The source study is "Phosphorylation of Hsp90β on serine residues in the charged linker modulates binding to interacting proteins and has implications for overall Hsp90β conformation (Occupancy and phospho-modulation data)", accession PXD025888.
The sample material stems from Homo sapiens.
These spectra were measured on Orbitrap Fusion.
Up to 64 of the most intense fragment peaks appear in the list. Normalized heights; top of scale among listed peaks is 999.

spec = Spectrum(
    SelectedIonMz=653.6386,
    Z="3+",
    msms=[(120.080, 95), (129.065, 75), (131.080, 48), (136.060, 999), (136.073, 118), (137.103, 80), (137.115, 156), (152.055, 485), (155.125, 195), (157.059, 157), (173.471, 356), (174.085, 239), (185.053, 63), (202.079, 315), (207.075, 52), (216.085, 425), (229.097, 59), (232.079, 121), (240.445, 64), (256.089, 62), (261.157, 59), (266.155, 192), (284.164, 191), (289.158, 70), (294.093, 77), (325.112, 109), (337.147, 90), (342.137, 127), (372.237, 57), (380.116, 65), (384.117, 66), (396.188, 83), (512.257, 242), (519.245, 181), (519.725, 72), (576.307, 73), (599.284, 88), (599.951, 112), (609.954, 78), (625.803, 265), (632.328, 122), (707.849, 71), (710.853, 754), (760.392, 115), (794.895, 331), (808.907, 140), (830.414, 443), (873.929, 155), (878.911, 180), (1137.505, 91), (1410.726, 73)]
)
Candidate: NSAS[Phospho]VGIIQR[Label:13C(6)15N(4)]DESPMEK[Label:13C(6)15N(2)] [0.99]
Mods: phosphorylation on S4, a heavy SILAC label on R10 and a heavy SILAC label on K17; Mass error: +0.2 ppm; Matched intensity: 46%; Cleavages seen: 9 of 16; Protein: Glycerol-3-phosphate acyltransferase 3 (GPAT3, Q53EU6); Position in protein: 65-81; Taxon: Homo sapiens; Neutral mass: 1957.894 Da; Order not fixed by the main ion series: N1-S2, A3-S4, G6-I7, Q9-E12, P14-M15
Explained peaks: 155.125 [y1] | 284.164 [y2] | 512.257 [y4] | 599.284 [y5] | 1137.505 [y9] | 625.803 [y10++] | 710.853 [y12++] | 760.392 [y13++] | 202.079 [b2] | 137.115 [y1-H2O] | 266.155 [y2-H2O] | 794.895 [y14-H3PO4++] | 830.414 [y15-H3PO4++] | 873.929 [y16-H3PO4++] | 185.053 [b2-NH3] | 256.089 [b3-NH3] | 342.137 [b4-H3PO4] | 174.085 [a2] | 229.097 [int PM]